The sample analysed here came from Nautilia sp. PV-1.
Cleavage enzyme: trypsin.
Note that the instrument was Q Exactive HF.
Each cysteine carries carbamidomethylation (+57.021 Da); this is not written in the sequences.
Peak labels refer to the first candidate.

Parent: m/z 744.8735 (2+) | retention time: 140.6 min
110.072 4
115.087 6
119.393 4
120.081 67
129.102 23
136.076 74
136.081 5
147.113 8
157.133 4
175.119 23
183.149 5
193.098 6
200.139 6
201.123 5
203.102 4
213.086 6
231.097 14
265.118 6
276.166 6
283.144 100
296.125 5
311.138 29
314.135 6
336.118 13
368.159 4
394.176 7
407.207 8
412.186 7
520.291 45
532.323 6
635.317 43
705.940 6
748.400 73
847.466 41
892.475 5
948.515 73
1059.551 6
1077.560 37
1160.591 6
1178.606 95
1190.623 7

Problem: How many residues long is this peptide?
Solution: 12 residues.

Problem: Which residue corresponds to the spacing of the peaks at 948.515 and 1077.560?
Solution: The two peaks differ by 129.045; this matches glutamate (E), residue mass 129.043.

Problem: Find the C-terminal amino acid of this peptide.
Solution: It is arginine (R).

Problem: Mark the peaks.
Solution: a2 (283.144) | y10 (1178.606) | imm. Y (136.076) | y6 (748.400) | y8 (948.515) | imm. F (120.081) | y4 (520.291) | y5 (635.317) | y7 (847.466) | y9 (1077.560) | b2 (311.138) | y1 (175.119) | int TE (231.097) | y3 (407.207) | b3-H2O (394.176) | b3 (412.186) | int TE-H2O (213.086) | int YT (265.118) | y10-H2O (1160.591) | y2 (276.166) | y9-H2O (1059.551) | int TV (201.123) | int TE-CO (203.102)

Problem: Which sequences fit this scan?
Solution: FYTETVLDLMTR
Certainty: 0.99
Other possibilities: none

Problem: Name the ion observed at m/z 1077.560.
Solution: m/z 1077.560 = y9; the last 9 residues (ETVLDLMTR), charge 1+.

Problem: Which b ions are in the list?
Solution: b2 and b3.